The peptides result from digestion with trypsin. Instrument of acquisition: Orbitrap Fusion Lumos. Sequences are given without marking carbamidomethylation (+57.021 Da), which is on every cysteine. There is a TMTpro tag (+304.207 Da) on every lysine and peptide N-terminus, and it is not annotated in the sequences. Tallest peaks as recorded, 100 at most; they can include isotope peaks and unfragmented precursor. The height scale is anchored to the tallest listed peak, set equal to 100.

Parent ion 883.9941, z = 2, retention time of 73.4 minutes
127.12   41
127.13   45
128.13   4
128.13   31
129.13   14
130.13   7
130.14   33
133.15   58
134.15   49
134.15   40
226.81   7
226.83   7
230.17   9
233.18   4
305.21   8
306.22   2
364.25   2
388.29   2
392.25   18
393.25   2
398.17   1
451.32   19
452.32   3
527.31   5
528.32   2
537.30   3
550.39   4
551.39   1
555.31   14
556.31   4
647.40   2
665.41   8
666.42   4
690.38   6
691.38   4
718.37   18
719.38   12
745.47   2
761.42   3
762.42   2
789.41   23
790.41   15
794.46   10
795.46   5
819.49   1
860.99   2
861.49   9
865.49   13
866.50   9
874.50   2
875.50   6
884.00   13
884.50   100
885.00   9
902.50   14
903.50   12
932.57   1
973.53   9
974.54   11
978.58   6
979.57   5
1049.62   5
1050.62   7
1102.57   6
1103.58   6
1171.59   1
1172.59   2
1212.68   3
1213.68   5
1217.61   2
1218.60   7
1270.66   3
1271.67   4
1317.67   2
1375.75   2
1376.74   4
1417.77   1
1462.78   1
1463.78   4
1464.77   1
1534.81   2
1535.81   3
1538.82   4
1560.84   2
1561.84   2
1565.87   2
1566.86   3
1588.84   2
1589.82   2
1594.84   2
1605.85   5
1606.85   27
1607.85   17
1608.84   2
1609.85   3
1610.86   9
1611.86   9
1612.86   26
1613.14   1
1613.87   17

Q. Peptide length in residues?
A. 10 residues in total.

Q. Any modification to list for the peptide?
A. Yes (formylation on S8).

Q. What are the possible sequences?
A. SYYALAES[+27.9949]VK, 90%

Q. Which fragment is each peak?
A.
y1 +K 451.32
y2 +V 550.39
y3 +S[+27.9949] 665.41
y4 +E 794.46
y5 +A 865.49
y6 +L 978.58
y7 +A 1049.62
y8 +Y 1212.68
y9 +Y 1375.75
b1 +S 392.25
b2 +Y 555.31
b3 +Y 718.37
b4 +A 789.41
b5 +L 902.50
b6 +A 973.53
b7 +E 1102.57
b8 +S[+27.9949] 1217.61
y3-H2O 647.40
b2-H2O 537.30
a1 364.25
a2 527.31
a3 690.38
a4 761.42
a5 874.50
p^2 884.00
YYA internal 398.17
intact tag 305.21
tag reporter 127.12
tag reporter 127.13
tag reporter 128.13
tag reporter 128.13
tag reporter 129.13
tag reporter 130.13
tag reporter 130.14
tag reporter 133.15
tag reporter 134.15
tag reporter 134.15
intact tag isotope 306.22
b1 isotope 393.25
y1 isotope 452.32
a2 isotope 528.32
y2 isotope 551.39
b2 isotope 556.31
y3 isotope 666.42
a3 isotope 691.38
b3 isotope 719.38
a4 isotope 762.42
b4 isotope 790.41
y4 isotope 795.46
y5 isotope 866.50
b5 isotope 903.50
y6 isotope 979.57
y7 isotope 1050.62
b7 isotope 1103.58

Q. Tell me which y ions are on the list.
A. y1, y2, y3, y4, y5, y6, y7, y8 and y9.